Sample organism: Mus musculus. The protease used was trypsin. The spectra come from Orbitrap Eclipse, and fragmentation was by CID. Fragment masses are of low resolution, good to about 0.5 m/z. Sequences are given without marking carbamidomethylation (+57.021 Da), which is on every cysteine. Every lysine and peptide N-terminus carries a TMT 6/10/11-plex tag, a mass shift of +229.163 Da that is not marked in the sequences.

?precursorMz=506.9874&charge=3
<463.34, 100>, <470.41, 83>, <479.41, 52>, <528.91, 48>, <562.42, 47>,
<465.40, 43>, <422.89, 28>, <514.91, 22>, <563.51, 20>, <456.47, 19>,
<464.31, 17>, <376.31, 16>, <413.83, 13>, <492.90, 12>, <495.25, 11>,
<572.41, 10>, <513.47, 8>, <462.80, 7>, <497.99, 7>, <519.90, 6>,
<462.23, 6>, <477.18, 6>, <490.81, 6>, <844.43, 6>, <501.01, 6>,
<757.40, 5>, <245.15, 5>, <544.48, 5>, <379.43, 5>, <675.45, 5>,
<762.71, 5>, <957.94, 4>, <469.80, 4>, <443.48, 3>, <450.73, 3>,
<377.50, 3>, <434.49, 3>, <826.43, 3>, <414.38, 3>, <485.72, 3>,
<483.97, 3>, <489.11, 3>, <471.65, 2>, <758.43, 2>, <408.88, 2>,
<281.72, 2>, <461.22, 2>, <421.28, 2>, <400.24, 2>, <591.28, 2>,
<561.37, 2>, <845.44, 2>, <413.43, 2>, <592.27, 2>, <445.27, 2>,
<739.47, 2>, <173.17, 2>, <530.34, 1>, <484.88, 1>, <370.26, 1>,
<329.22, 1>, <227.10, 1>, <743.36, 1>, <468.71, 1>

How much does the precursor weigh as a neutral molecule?
From (m/z − 1.00728) × 3 we get 1517.940 Da.

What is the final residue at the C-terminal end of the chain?
Lysine, symbol K.

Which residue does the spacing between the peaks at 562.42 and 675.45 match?
Difference 113.03, in line with leucine or isoleucine (L/I) (residue mass 113.08).

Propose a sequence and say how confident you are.
LLLSTSLDAK, near certain

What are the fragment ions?
281.72 is y3(2+), 376.31 is y1, 377.50 is y1 13C, 379.43 is b5(2+), 413.83 is b6-H2O(2+), 422.89 is b6(2+), 456.47 is b2, 470.41 is b7-H2O(2+), 479.41 is b7(2+), 562.42 is y3, 563.51 is y3 13C, 572.41 is b9(2+), 675.45 is y4, 757.40 is b5, 758.43 is b5 13C, 844.43 is b6, 845.44 is b6 13C